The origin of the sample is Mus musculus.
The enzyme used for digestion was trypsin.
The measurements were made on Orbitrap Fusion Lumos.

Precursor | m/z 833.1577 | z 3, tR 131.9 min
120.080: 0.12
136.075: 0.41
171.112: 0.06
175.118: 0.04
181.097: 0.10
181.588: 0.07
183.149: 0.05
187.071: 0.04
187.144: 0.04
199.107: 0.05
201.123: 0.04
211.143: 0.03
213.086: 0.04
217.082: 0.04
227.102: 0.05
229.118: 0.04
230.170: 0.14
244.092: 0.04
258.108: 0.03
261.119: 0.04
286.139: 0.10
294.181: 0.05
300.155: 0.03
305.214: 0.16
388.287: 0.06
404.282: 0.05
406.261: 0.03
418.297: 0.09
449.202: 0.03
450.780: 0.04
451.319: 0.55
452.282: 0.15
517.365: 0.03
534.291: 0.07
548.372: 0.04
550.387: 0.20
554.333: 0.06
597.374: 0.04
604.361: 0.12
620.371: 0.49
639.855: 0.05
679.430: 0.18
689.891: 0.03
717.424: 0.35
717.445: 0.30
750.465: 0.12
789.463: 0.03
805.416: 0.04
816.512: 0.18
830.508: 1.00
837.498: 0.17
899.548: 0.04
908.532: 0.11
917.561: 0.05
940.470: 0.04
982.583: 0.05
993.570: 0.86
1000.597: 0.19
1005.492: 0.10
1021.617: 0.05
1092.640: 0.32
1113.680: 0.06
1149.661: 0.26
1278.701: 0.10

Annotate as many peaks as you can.
| m/z | ion |
|---|---|
| 451.319 | y1 +K[+304.2071] |
| 550.387 | y2 +V |
| 679.430 | y3 +E |
| 750.465 | y4 +A |
| 837.498 | y5 +S |
| 908.532 | y6 +A |
| 1021.617 | y7 +L |
| 452.282 | b1 +[+304.2071]-F |
| 620.371 | b3 +PA |
| 717.424 | b4 +P |
| 830.508 | b5 +L |
| 993.570 | b6 +Y |
| 1092.640 | b7 +V |
| 1149.661 | b8 +G |
| 1278.701 | b9 +E |
| 183.149 | int PL-CO |
| 187.071 | int GE |
| 201.123 | int EV-CO |
| 211.143 | int PL |
| 229.118 | int EV |
| 286.139 | int VGE |
| 300.155 | int AEV |
| 449.202 | int YVGE |
| 120.080 | F immonium |
| 136.075 | Y immonium |
| 305.214 | tag ion |

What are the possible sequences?
[+304.2071]-FPAPLYVGEVVLASAEVK[+304.2071] (prob. 99%)

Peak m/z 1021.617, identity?
The peak at m/z 1021.617 is assigned to y7, which represents the last 7 residues (LASAEVK), charge 1+.

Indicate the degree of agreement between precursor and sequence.
m/z (calc) = 833.1569; error = +1.0 ppm.

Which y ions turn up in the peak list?
y1, y2, y3, y4, y5, y6 and y7.

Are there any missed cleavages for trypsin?
No, none.